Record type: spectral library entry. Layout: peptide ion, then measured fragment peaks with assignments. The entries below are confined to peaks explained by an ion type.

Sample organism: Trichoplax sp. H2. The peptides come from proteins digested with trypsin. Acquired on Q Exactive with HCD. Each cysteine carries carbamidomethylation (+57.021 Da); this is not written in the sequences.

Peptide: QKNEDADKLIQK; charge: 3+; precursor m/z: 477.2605
101.071 7 a1
102.055 2 Imm-E
129.102 100 y1-H2O
130.086 25 y1-NH3
147.113 31 y1
159.077 2 internal DA-CO
187.072 3 internal DA
239.150 10 b2-H2O
240.134 17 b2-NH3
242.149 6 internal IQ
244.091 2 internal NE
244.129 2 internal DK
257.160 8 b2
258.144 15 y2-NH3
275.170 9 y2
315.219 7 y5^2+
354.177 2 b3-NH3
372.733 3 y6^2+
388.255 8 y3
408.253 11 y7^2+
456.214 3 b8-H2O^2+
471.255 32 prec-H2O^3+
471.586 45 prec-NH3^3+
483.221 2 b4-NH3
501.341 12 y4
513.250 2 b9-NH3^2+
530.285 2 y9^2+
569.794 3 b10-NH3^2+
578.797 2 y10-NH3^2+
587.312 8 y10^2+
597.261 2 b5-H2O
598.247 8 b5-NH3
629.434 3 y5
669.287 2 b6-NH3
784.313 3 b7-NH3
Confidence: 0.99

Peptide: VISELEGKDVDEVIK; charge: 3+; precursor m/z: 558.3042
84.045 2 Imm-E-H2O
84.081 9 Imm-K-NH3
86.097 100 Imm-L/I
102.055 4 Imm-E
129.102 15 y1-H2O
130.086 7 y1-NH3
147.113 14 y1
173.128 13 internal IS-CO
183.112 1 internal IS-H2O
185.165 70 a2
186.123 3 internal GK
189.087 6 internal SE-CO
201.123 11 internal IS
213.160 15 b2
215.138 4 internal EL-CO
217.081 16 internal SE
242.185 1 y2-H2O
243.133 4 internal EL
260.196 10 y2
300.153 1 internal LEG
312.156 3 internal ISE-H2O
330.164 4 internal ISE
459.209 1 internal SELE
488.308 3 y4
603.330 1 y5
622.838 6 y11^2+
687.358 1 y12^2+
702.398 1 y6
730.874 18 y13^2+
787.418 3 y14^2+
817.427 4 y7
1002.548 4 y9
Confidence: 0.99